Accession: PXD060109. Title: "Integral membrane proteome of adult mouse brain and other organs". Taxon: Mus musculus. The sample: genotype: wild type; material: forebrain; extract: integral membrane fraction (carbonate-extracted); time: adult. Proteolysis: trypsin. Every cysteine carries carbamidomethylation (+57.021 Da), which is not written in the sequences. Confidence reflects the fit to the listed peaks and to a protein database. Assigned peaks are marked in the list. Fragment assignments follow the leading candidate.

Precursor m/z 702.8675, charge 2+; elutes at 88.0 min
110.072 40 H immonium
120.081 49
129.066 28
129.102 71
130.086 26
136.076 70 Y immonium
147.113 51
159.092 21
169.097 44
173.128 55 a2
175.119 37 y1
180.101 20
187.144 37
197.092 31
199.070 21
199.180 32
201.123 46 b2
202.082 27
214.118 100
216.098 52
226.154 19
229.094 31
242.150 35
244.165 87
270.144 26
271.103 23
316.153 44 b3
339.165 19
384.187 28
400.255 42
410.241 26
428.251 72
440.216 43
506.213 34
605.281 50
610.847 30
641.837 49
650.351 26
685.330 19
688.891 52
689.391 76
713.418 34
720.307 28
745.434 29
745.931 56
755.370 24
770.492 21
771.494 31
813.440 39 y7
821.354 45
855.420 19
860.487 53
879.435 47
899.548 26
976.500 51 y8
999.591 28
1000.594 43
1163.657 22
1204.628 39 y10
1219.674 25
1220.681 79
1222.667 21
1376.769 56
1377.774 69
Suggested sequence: TVDIYGHVTLMR [fairly confident, 90%]
Elemental formula: C62H101N17O18S; Calculated monoisotopic mass: 1403.7231 Da; Intensity explained: 16%; Backbone bonds with an ion: 5 of 11; Neutral mass: 1403.720 Da
Likely interfering peptide: VNNSSLIGVGYTQTLRPGVK (3+, m/z 701.72): 147.113 y1, 214.118 b2, 400.255 y4, 770.492 y7, 999.591 y9, 1219.674 y11